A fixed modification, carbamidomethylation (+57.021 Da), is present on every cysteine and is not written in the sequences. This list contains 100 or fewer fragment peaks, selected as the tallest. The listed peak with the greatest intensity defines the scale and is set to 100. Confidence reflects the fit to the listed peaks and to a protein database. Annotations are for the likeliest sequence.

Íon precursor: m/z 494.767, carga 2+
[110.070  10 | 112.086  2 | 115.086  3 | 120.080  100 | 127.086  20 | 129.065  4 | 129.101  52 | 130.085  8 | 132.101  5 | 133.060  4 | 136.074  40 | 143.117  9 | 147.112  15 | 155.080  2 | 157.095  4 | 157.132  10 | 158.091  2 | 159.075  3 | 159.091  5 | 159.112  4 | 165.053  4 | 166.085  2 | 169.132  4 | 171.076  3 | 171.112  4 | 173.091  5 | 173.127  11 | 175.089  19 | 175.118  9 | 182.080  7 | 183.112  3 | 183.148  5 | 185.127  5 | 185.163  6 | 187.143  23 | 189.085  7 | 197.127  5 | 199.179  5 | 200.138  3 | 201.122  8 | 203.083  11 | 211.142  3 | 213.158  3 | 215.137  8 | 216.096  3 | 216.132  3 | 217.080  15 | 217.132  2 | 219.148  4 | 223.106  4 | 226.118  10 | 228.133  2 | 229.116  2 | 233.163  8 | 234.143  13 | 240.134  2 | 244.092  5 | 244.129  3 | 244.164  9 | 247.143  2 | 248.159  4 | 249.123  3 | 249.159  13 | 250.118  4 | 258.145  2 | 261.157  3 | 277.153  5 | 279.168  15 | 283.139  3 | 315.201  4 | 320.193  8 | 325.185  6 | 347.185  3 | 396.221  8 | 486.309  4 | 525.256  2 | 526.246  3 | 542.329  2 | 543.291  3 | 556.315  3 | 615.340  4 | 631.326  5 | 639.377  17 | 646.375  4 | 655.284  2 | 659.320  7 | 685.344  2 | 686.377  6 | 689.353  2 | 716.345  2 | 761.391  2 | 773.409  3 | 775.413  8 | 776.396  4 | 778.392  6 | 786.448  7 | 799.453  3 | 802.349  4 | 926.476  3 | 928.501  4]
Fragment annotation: y1 147.11, y2 244.16, y3 315.20, y5 542.33, y6 639.38, y6^2 320.19, y7 786.45, b2 203.08, y1-H2O 129.10, y1-NH3 130.09, a2 175.09, PQV internal 325.19, PQVA internal 396.22, imm F 120.08
Putative IDs:
- AMFPQVAPK: 0.80
- something else: 0.20
Measured neutral mass: 987.519 Da

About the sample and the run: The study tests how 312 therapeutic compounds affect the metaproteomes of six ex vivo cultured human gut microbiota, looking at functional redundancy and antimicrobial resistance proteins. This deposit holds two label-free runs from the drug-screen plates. Recorded for this sample: organism: human gut metagenome; material: feces (ex vivo cultured gut microbiota). Protease: trypsin. Instrument used: Orbitrap Exploris 480. Fragmentation used: HCD.